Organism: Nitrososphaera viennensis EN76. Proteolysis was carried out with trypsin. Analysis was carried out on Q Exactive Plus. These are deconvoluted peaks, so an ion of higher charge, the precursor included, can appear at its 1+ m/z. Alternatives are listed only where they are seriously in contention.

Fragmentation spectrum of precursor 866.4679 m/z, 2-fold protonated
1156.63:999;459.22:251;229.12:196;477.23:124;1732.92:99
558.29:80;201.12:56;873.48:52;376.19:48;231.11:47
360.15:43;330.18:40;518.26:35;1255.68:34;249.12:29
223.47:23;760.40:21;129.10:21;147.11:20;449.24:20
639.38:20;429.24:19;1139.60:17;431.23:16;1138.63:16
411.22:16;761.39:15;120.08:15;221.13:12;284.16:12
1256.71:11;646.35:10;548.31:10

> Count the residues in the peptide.
16 residues long.

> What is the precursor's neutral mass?
The value is 1730.921 Da, the product of (m/z − 1.00728) and 2.

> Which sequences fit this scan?
VEFTVPSVLNKGQGEK (prob. 99%)

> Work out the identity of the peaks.
| m/z | ion |
|---|---|
| 147.11 | y1 |
| 518.26 | y5 |
| 646.35 | y6 |
| 873.48 | y8 |
| 1156.63 | y11 |
| 229.12 | b2 |
| 376.19 | b3 |
| 477.23 | b4 |
| 129.10 | y1-H2O |
| 1138.63 | y11-H2O |
| 1139.60 | y11-NH3 |
| 459.22 | b4-H2O |
| 558.29 | b5-H2O |
| 201.12 | a2 |
| 449.24 | a4 |
| 221.13 | internal FT-CO |
| 231.11 | internal FT-H2O |
| 249.12 | internal FT |
| 284.16 | internal VPS |
| 120.08 | Imm-F |

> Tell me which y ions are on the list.
y1, y5, y6, y8 and y11.

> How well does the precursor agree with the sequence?
Calc. m/z 866.4674, error +0.5 ppm.

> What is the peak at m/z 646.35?
The identity of the m/z 646.35 peak is y6: the last 6 residues (KGQGEK), charge 1+.